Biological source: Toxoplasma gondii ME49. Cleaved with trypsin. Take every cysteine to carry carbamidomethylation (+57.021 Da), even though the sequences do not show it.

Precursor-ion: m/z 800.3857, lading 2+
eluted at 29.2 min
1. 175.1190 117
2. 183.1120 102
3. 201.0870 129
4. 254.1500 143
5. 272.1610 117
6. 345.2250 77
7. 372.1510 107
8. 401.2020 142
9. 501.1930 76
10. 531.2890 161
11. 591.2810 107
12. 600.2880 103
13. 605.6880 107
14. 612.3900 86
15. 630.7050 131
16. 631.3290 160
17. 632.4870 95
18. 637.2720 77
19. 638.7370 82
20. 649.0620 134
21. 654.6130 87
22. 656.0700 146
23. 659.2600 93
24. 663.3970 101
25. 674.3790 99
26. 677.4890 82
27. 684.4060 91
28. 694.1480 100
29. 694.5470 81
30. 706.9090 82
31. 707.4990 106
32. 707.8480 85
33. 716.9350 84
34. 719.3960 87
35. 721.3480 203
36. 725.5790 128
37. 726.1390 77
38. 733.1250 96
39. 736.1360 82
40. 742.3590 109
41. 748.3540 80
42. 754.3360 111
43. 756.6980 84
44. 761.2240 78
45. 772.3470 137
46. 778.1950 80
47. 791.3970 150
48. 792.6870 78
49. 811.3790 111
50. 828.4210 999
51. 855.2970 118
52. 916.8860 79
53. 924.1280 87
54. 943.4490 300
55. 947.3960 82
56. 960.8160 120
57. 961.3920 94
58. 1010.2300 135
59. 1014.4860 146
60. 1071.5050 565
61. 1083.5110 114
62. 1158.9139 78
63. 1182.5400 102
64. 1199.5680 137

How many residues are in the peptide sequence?
Residue count: 16.

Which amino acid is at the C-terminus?
Arginine (R)

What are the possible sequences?
LSAEQGADPAEADVAR 99%

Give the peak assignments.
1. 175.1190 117 [y1]
2. 183.1120 102 [b2-H2O]
3. 201.0870 129 [internal-AE]
4. 254.1500 143 [b3-H2O]
5. 272.1610 117 [b3]
6. 345.2250 77 [y3]
7. 372.1510 107 [internal-QGAD]
8. 401.2020 142 [b4]
9. 501.1930 76 [none]
10. 531.2890 161 [y5]
11. 591.2810 107 [y12-H2O++]
12. 600.2880 103 [y12++]
13. 605.6880 107 [none]
14. 612.3900 86 [none]
15. 630.7050 131 [none]
16. 631.3290 160 [none]
17. 632.4870 95 [none]
18. 637.2720 77 [none]
19. 638.7370 82 [none]
20. 649.0620 134 [none]
21. 654.6130 87 [none]
22. 656.0700 146 [none]
23. 659.2600 93 [none]
24. 663.3970 101 [none]
25. 674.3790 99 [none]
26. 677.4890 82 [none]
27. 684.4060 91 [none]
28. 694.1480 100 [none]
29. 694.5470 81 [none]
30. 706.9090 82 [none]
31. 707.4990 106 [none]
32. 707.8480 85 [none]
33. 716.9350 84 [none]
34. 719.3960 87 [none]
35. 721.3480 203 [none]
36. 725.5790 128 [none]
37. 726.1390 77 [none]
38. 733.1250 96 [none]
39. 736.1360 82 [none]
40. 742.3590 109 [none]
41. 748.3540 80 [none]
42. 754.3360 111 [b8-H2O]
43. 756.6980 84 [none]
44. 761.2240 78 [none]
45. 772.3470 137 [b8]
46. 778.1950 80 [none]
47. 791.3970 150 [none]
48. 792.6870 78 [none]
49. 811.3790 111 [none]
50. 828.4210 999 [y8]
51. 855.2970 118 [none]
52. 916.8860 79 [none]
53. 924.1280 87 [none]
54. 943.4490 300 [y9]
55. 947.3960 82 [none]
56. 960.8160 120 [none]
57. 961.3920 94 [none]
58. 1010.2300 135 [none]
59. 1014.4860 146 [y10]
60. 1071.5050 565 [y11]
61. 1083.5110 114 [none]
62. 1158.9139 78 [none]
63. 1182.5400 102 [y12-NH3]
64. 1199.5680 137 [y12]

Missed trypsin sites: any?
No site was missed.

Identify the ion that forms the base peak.
It is y8 at m/z 828.4210: the last 8 residues (PAEADVAR), charge 1+.

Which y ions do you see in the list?
y1, y3, y5, y8, y9, y10, y11 and y12.

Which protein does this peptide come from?
Uncharacterized protein (TGME49_277710, S8ESZ0), residues 139 to 154.